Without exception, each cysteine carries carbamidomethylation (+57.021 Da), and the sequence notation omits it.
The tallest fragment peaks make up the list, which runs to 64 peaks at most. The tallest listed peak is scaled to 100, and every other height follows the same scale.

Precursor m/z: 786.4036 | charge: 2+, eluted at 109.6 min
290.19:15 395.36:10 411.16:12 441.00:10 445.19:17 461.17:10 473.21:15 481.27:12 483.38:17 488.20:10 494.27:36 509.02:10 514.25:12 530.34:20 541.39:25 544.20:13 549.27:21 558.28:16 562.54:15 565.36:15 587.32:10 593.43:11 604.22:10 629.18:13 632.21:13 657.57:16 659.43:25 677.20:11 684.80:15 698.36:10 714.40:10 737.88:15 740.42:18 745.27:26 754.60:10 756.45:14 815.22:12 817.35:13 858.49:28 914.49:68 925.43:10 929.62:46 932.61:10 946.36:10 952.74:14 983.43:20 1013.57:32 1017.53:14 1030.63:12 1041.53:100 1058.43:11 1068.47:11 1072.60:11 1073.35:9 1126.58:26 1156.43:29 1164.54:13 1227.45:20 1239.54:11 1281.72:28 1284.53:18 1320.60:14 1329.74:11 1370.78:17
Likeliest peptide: LAAEEEALQEEAIR 0.90; or YPAILVVTGDHDDR isolated at M+1 0.05
The fragments do not clearly separate these candidates.
Modifications: none; Elemental formula: C66H110N18O26; Bonds covered: 6 of 13; Residues the ladder does not order: L1-E5, Q9-E10, E11-A12, I13-R14
Fragment annotation (top candidate):
ion	m/z
y4	488.20
b5	514.25
b7	714.40
y6	745.27
y7	858.49
y8	929.62
y9-NH3	1041.53
y9	1058.43
b12	1284.53

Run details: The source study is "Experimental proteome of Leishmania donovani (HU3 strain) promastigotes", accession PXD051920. Material from Leishmania donovani was analysed. Sample details: strain: HU3; material: promastigote cells; time: mid-logarithmic growth phase; medium: RPMI with 10% fetal bovine serum and hemin. Protein digestion was performed with trypsin. Acquired on LTQ Orbitrap Velos. Fragment masses are of low resolution, good to about 0.5 m/z.